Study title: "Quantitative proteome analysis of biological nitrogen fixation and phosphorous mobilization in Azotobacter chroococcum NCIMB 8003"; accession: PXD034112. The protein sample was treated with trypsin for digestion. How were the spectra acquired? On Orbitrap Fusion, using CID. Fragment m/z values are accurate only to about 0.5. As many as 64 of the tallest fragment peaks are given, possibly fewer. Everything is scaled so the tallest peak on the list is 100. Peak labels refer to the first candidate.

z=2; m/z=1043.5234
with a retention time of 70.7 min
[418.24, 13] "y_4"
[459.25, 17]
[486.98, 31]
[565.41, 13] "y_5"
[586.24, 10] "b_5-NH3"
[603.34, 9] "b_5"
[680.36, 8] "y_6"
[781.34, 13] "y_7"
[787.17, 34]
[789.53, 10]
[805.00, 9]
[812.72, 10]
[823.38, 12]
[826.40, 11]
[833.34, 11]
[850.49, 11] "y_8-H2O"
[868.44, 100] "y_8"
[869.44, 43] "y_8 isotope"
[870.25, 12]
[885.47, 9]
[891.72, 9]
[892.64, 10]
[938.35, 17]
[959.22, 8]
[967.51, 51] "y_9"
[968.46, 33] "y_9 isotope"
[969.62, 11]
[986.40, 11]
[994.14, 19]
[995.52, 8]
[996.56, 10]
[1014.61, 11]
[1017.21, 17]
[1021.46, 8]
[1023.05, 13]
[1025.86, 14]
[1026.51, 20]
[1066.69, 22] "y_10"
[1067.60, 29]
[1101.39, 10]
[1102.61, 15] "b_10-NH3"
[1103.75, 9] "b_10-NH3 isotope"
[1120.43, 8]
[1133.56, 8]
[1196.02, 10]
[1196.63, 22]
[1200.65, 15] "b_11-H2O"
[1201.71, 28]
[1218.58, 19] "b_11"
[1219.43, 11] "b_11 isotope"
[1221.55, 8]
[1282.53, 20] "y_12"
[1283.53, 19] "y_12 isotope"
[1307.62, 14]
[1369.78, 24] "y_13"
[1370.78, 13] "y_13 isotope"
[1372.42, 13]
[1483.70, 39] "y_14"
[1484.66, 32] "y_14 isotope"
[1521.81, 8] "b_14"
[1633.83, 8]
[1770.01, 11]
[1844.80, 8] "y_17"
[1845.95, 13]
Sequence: QIDFVNSSEVVSTDFVGSR
Match probability: 99%
Error: +14.8 ppm; Explained intensity: 51%; Bond coverage: 11 of 18; Precursor neutral mass: 2085.032 Da; Order not fixed by the main ion series: Q1-I2, D3-V5, S8-E9, V16-R19